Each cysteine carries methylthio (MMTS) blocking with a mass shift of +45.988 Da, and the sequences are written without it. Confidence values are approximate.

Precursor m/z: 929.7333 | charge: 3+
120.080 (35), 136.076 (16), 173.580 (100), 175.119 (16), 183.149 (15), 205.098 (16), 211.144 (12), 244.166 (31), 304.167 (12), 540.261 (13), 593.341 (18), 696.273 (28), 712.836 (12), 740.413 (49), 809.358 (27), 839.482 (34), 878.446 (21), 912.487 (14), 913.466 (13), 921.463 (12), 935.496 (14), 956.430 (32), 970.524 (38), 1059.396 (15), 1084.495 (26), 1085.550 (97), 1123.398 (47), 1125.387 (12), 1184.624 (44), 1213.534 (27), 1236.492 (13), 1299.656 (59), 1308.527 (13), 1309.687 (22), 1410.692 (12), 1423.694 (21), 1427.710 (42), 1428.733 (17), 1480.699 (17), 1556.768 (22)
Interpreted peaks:
244.166 → y2
696.273 → y6
809.358 → y7
956.430 → y8
1084.495 → y9
1213.534 → y10
1423.694 → y12
1480.699 → y13
540.261 → b5
1123.398 → b10
1236.492 → b11
1059.396 → b10-CH4SO
120.080 → imm(F)
ID: AIHM[Oxidation]ALDCCGIAGPLEQFISDTCPK
Confidence: fairly high
Modifications: oxidation on M4; Monoisotopic mass: 2786.1739 Da; Share of listed intensity explained: 31%; Bonds covered: 11 of 24; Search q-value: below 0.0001; From protein: CD9 antigen (Cd9, P40240); Position in protein: 143-167; Neutral mass: 2786.178 Da; Residues the ladder does not order: A1-A5, L6-G10, P14-L15, S20-C23, P24-K25

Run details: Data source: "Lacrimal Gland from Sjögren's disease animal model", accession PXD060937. The sample was obtained from Mus musculus. The sample: material: lacrimal gland; strain: NOR/LtJ (NOD-derived); health: Sjögren's disease model (dry eye); time: 38 weeks of age; extract: urea lysate, S-Trap tryptic digest. The proteins underwent trypsin digestion. Peptides were fragmented with HCD and the spectra were recorded on Orbitrap Fusion ETD.